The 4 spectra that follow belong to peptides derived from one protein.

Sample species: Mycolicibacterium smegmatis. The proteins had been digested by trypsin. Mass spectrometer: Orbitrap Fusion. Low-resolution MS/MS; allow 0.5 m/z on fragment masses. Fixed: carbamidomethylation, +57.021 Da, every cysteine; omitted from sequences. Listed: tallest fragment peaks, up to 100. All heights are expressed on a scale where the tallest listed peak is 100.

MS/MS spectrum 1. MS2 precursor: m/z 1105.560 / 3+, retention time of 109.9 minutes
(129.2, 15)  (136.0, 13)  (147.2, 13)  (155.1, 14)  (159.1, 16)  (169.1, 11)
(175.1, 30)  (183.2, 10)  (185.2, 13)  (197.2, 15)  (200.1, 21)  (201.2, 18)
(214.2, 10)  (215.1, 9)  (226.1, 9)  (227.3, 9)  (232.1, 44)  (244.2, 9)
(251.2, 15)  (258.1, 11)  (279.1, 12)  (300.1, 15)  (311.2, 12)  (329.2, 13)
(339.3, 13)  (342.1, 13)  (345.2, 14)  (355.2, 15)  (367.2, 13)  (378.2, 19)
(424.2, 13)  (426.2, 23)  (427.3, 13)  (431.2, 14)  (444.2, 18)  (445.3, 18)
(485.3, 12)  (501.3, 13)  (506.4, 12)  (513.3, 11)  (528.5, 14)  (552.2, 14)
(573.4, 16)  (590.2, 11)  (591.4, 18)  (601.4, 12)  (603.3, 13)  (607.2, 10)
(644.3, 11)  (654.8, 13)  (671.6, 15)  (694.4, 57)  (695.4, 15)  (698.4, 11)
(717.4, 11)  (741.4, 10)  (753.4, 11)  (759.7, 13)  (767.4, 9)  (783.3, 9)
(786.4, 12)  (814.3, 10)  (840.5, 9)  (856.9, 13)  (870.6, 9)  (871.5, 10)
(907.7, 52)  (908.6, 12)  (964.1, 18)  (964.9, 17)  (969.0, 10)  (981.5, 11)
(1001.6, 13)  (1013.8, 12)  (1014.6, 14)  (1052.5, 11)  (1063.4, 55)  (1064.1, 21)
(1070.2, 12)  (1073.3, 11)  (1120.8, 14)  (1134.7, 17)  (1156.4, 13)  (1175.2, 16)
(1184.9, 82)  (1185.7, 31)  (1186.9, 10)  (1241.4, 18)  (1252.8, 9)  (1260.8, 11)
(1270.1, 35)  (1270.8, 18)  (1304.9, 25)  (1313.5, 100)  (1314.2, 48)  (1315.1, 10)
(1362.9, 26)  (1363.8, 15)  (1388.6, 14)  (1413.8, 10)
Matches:
1) AGAEDFVSGLGADVVLPLTDGWRDAVLAATDGR [almost certain, 99%]
Annotated peaks:
- 159.1: W immonium
- 175.1: y_1
- 200.1: b_3
- 232.1: y_2
- 329.2: b_4 or y_3-H2O
- 426.2: b_5-H2O
- 431.2: y_4-NH3
- 444.2: b_5
- 590.2: y_6
- 694.4: y_13²⁺
- 907.7: y_17²⁺
- 964.1: y_18²⁺
- 1013.8: y_19²⁺
- 1063.4: y_20²⁺
- 1120.8: y_21²⁺
- 1156.4: y_22²⁺
- 1184.9: y_23²⁺
- 1241.4: y_24²⁺
- 1270.1: y_25²⁺
- 1313.5: y_26²⁺
- 1362.9: y_27²⁺

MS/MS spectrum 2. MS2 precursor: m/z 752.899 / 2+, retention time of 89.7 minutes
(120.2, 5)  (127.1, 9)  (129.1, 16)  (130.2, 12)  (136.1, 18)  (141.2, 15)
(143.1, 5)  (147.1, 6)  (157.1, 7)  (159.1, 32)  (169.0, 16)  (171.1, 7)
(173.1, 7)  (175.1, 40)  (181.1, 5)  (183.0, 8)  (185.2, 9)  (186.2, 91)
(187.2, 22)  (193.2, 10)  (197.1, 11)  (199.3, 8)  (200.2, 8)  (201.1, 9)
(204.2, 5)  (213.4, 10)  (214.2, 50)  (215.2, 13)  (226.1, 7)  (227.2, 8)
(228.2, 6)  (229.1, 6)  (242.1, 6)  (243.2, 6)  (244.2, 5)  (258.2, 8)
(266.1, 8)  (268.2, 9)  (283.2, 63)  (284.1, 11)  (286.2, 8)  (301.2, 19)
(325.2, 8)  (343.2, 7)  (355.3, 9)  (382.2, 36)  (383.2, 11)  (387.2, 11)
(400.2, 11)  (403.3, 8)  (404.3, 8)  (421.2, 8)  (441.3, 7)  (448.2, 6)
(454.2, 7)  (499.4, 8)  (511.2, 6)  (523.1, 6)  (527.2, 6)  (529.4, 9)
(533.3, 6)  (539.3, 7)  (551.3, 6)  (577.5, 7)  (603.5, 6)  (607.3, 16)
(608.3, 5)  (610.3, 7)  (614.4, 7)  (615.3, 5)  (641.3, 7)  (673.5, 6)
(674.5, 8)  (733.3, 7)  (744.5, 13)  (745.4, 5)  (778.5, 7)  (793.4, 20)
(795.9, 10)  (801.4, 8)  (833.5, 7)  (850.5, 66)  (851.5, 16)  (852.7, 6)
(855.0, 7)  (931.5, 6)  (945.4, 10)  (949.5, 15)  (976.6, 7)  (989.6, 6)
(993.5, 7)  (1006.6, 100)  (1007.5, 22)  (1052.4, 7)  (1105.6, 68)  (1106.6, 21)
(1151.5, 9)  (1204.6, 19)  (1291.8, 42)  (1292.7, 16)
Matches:
1) NVSVVGVGWGEFVR [almost certain, 99%]
Annotated peaks:
- 120.2: F immonium
- 157.1: y_1-H2O
- 159.1: W immonium
- 175.1: y_1
- 186.2: a_2
- 197.1: b_2-NH3
- 214.2: b_2
- 283.2: b_3-H2O
- 301.2: b_3
- 382.2: b_4-H2O
- 400.2: b_4
- 403.3: y_3-H2O
- 404.3: y_3-NH3
- 421.2: y_3
- 499.4: b_5
- 533.3: y_4-NH3
- 539.3: b_6-NH3
- 607.3: y_5
- 608.3: y_5 isotope
- 793.4: y_6
- 833.5: y_7-NH3
- 850.5: y_7
- 851.5: y_7 isotope
- 931.5: y_8-H2O
- 949.5: y_8
- 989.6: y_9-NH3
- 1006.6: y_9
- 1007.5: y_9 isotope
- 1105.6: y_10
- 1106.6: y_10 isotope
- 1204.6: y_11
- 1291.8: y_12
- 1292.7: y_12 isotope

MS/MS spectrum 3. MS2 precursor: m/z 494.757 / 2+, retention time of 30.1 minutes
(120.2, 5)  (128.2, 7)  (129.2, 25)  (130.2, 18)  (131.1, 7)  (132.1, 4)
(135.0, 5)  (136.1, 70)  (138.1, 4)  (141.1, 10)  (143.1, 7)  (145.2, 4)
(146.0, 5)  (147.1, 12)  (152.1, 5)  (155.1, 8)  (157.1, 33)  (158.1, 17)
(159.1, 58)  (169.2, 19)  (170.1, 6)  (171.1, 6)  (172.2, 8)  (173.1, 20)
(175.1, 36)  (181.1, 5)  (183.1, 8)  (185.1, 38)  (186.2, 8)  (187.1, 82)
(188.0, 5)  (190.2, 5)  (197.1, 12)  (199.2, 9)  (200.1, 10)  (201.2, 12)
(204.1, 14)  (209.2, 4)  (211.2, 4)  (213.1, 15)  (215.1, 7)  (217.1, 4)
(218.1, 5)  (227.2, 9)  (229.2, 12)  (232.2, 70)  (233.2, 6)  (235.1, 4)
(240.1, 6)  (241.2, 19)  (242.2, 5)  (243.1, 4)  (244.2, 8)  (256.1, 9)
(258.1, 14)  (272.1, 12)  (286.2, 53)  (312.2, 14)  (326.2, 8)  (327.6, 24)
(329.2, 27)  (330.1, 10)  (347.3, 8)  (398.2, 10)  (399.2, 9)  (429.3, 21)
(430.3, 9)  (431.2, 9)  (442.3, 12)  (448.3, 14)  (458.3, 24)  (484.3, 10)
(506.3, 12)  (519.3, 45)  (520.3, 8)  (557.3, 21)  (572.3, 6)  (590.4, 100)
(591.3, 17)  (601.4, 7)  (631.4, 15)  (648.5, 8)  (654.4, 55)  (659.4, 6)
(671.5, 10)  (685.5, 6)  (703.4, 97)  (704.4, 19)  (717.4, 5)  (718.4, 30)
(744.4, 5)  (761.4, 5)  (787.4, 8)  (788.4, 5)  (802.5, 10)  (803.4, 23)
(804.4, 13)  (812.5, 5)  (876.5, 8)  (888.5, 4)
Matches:
1) DAVLAATDGR [almost certain, 99%]
Annotated peaks:
- 157.1: y_1-H2O
- 159.1: a_2
- 169.2: b_2-H2O
- 175.1: y_1
- 187.1: b_2
- 215.1: y_2-NH3
- 232.2: y_2
- 258.1: a_3
- 286.2: b_3
- 329.2: y_3-H2O
- 347.3: y_3
- 442.3: a_5
- 448.3: y_4
- 519.3: y_5
- 520.3: y_5 isotope
- 572.3: y_6-H2O
- 590.4: y_6
- 591.3: y_6 isotope
- 685.5: y_7-H2O
- 703.4: y_7
- 704.4: y_7 isotope
- 802.5: y_8

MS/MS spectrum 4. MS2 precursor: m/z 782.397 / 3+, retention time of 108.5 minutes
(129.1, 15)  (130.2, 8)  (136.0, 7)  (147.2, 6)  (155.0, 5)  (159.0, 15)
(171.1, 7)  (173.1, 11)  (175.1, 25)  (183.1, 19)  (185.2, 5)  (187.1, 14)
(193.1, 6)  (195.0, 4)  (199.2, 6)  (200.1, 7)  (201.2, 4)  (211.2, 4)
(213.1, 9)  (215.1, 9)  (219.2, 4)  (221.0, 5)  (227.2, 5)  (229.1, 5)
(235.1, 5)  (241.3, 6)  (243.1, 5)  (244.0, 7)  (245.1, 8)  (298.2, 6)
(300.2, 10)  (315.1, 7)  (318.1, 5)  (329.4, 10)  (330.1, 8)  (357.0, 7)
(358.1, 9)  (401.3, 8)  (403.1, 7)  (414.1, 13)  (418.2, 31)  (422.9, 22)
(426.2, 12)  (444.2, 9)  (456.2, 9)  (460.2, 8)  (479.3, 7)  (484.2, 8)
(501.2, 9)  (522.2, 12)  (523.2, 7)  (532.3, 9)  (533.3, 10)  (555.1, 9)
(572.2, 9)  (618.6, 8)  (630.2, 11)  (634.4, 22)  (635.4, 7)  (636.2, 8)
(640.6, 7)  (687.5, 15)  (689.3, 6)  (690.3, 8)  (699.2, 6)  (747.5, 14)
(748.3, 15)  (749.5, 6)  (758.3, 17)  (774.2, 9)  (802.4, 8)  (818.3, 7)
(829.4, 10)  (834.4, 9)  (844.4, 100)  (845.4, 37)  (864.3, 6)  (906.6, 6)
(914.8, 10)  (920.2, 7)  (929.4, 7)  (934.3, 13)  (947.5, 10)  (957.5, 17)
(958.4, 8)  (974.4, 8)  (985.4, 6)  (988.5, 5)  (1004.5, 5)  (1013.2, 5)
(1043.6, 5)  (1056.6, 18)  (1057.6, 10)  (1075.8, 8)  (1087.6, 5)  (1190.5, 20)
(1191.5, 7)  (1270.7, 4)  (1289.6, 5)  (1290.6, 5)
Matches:
1) AGAEDFVSGLGADVVLPLTDGWR [almost certain, 99%]
Annotated peaks:
- 129.1: b_2
- 175.1: y_1
- 200.1: b_3
- 401.3: y_3-NH3
- 418.2: y_3
- 422.9: y_7²⁺
- 426.2: b_5-H2O
- 444.2: b_5
- 479.3: y_8²⁺
- 533.3: y_4
- 634.4: y_5
- 635.4: y_5 isotope
- 690.3: b_7
- 747.5: y_6 or y_14-H2O²⁺
- 834.4: b_9
- 844.4: y_7
- 845.4: y_7 isotope
- 947.5: b_10
- 957.5: y_8
- 958.4: y_8 isotope
- 1004.5: b_11
- 1056.6: y_9
- 1057.6: y_9 isotope
- 1190.5: b_13
- 1191.5: b_13 isotope
- 1270.7: y_11
- 1289.6: b_14

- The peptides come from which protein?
  Oxidoreductase, zinc-binding dehydrogenase family protein (MSMEG_0097, A0QNM5).

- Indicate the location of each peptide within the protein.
  AGAEDFVSGLGADVVLPLTDGWR (172-194), AGAEDFVSGLGADVVLPLTDGWRDAVLAATDGR (172-204), DAVLAATDGR (195-204), NVSVVGVGWGEFVR (254-267).

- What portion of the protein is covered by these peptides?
  47 of 321 residues (15%).